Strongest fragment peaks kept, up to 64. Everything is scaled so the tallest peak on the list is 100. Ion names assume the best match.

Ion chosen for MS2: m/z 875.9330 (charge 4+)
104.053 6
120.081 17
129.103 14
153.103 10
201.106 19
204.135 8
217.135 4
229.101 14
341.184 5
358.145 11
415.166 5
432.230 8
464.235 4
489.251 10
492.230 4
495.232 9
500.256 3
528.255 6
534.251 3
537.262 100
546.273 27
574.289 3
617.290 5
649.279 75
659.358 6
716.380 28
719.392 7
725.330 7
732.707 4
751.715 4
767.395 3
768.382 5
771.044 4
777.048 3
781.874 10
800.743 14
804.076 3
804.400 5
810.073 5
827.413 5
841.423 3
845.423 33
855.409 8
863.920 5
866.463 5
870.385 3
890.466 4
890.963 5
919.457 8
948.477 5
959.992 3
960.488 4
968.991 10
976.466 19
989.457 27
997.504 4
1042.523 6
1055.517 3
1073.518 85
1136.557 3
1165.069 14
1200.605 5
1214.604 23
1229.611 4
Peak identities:
204.14 y2
432.23 y4
489.25 y5
546.27 y6
659.36 y7
716.38 y8
845.42 y9
976.47 y10
1073.52 y11
537.26 y11++
1229.61 y13
534.25 b4
649.28 b5
989.46 b8
495.23 b8++
617.29 b10++
725.33 b12++
781.87 b13++
855.41 b14++
919.46 b15++
968.99 b16++
1042.52 b17++
1136.56 b19++
1165.07 b20++
777.05 b20+++
1214.60 b21++
810.07 b21+++
129.10 y1-H2O
827.41 y9-H2O
528.26 y11-H2O++
959.99 b16-H2O++
201.11 PM-CO internal
229.10 PM internal
341.18 DPK internal
358.15 PME internal
415.17 PMEG internal
574.29 PFSEI internal
104.05 imm M
120.08 imm F
960.49 b16-H2O++ isotope
Best hit: (ac)-MFGRDPKDPFSEIFKVFGMGVPMEGLGGPMGK
Conf.: confident, 98%
Alternative assignments: none
PTMs: acetylation on the N-terminus
Calculated mass: 3499.6801 Da
Intensity explained: 85%
Bonds covered: 21 of 31
Protein match: Heat shock protein Hsp20 (hsp20, Q6LZE5)
Location: 1-32
Species: Methanococcus maripaludis

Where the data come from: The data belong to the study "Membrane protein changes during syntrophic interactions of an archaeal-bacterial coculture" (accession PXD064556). Species in the dataset: Nitratidesulfovibrio vulgaris str. Hildenborough and Methanococcus maripaludis S2. Experimental condition: material: whole cells; medium: CCMA medium, anaerobic, 37 °C; time: stationary phase. The peptides result from digestion with trypsin. Peptides were fragmented with HCD and the spectra were recorded on Orbitrap Exploris 480.